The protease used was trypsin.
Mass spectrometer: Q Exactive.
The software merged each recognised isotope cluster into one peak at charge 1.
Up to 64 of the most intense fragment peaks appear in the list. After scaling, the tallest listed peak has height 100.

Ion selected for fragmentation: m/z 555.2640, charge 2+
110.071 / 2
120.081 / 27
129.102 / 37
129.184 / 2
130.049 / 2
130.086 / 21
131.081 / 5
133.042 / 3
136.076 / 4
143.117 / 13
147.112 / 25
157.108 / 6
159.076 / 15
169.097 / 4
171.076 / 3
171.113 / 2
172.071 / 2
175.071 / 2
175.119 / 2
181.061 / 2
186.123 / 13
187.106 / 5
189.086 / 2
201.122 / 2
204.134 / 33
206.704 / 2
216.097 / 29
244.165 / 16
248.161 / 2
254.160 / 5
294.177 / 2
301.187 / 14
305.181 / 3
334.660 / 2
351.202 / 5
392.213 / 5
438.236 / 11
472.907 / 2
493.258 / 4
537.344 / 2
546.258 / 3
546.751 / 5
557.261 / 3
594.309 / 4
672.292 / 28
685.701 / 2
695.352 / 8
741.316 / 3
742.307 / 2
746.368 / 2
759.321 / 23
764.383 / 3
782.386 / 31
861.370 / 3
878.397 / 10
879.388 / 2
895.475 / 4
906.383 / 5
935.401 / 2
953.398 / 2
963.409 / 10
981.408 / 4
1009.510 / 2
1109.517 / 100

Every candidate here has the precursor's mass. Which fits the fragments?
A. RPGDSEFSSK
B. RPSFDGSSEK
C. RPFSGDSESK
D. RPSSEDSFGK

Answer D: RPSSEDSFGK. How many b and y ions does each candidate match? 3 for A, 3 for B, 3 for C and 10 for D.

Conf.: confident, 99%
Peaks accounted for:
120.081 → immonium F
129.102 → y1-H2O
130.086 → y1-NH3
147.112 → y1
186.123 → y2-H2O
187.106 → y2-NH3
204.134 → y2
254.160 → b2
351.202 → y3
438.236 → y4
546.258 → parent-H2O++
546.751 → parent-NH3++
557.261 → b5
672.292 → b6
741.316 → b7-H2O
742.307 → b7-NH3
759.321 → b7
878.397 → a8
906.383 → b8
935.401 → y9-H2O
963.409 → b9
1109.517 → parent